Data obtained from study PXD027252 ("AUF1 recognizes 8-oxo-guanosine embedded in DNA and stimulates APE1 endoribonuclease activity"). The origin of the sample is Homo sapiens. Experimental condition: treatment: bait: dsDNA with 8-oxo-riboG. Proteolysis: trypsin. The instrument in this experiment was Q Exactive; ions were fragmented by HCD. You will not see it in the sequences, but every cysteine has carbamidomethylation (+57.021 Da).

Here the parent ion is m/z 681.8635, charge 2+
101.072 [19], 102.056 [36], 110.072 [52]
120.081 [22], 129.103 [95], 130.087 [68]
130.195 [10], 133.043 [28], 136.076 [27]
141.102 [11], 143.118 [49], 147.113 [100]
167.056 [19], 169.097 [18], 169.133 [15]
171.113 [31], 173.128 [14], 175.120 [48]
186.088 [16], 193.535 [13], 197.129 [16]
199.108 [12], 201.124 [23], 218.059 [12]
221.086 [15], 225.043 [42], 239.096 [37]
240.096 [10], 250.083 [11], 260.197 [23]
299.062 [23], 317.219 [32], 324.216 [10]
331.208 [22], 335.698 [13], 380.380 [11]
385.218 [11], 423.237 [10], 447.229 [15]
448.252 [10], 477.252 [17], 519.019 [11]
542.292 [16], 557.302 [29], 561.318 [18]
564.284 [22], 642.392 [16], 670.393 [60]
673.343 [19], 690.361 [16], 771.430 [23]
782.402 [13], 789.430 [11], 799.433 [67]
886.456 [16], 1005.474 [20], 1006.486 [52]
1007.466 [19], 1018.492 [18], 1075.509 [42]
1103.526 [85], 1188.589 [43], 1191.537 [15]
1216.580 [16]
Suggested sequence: RVETALESCGLK
Estimated confidence: 0.90
Modifications: only the fixed ones
Molecular formula: C56H99N17O20S
Calculated monoisotopic mass: 1361.6973 Da
Error: +11.1 ppm
Share of listed intensity explained: 47%
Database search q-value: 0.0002
Organism: Homo sapiens
Labelled peaks:
101.072 [19] none, 102.056 [36] Imm-E, 110.072 [52] none
120.081 [22] none, 129.103 [95] y1-H2O, 130.087 [68] y1-NH3
130.195 [10] none, 133.043 [28] Imm-C(cam), 136.076 [27] none
141.102 [11] none, 143.118 [49] none, 147.113 [100] y1
167.056 [19] none, 169.097 [18] none, 169.133 [15] none
171.113 [31] none, 173.128 [14] none, 175.120 [48] none
186.088 [16] none, 193.535 [13] none, 197.129 [16] none
199.108 [12] none, 201.124 [23] none, 218.059 [12] none
221.086 [15] none, 225.043 [42] none, 239.096 [37] none
240.096 [10] none, 250.083 [11] none, 260.197 [23] y2
299.062 [23] none, 317.219 [32] y3, 324.216 [10] none
331.208 [22] none, 335.698 [13] b6^2, 380.380 [11] none
385.218 [11] b3, 423.237 [10] none, 447.229 [15] none
448.252 [10] none, 477.252 [17] y4, 519.019 [11] none
542.292 [16] none, 557.302 [29] b5, 561.318 [18] none
564.284 [22] y5, 642.392 [16] a6, 670.393 [60] b6
673.343 [19] p-NH3^2, 690.361 [16] none, 771.430 [23] none
782.402 [13] b7-NH3, 789.430 [11] none, 799.433 [67] b7
886.456 [16] b8, 1005.474 [20] none, 1006.486 [52] none
1007.466 [19] none, 1018.492 [18] none, 1075.509 [42] none
1103.526 [85] b10, 1188.589 [43] y11-H2O, 1191.537 [15] none
1216.580 [16] b11